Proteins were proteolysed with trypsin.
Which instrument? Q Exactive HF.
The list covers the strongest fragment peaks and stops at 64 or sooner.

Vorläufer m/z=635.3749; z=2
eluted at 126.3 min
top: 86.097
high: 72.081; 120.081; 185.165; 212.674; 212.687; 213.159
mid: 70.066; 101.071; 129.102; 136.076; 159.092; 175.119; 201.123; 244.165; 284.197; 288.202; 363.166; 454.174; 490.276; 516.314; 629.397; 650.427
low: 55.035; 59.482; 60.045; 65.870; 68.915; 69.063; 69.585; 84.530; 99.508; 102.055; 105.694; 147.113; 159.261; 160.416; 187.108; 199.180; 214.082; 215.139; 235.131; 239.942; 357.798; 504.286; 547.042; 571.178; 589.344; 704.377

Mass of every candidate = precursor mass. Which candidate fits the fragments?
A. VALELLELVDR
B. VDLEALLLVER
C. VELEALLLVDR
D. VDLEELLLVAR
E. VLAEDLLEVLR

The answer is E, VLAEDLLEVLR.

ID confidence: 0.98
Assigned peaks: 175.119 (y1) | 288.202 (y2) | 516.314 (y4) | 629.397 (y5) | 213.159 (b2) | 284.197 (b3) | 185.165 (a2) | 72.081 (immonium V) | 86.097 (immonium L/I) | 102.055 (immonium E)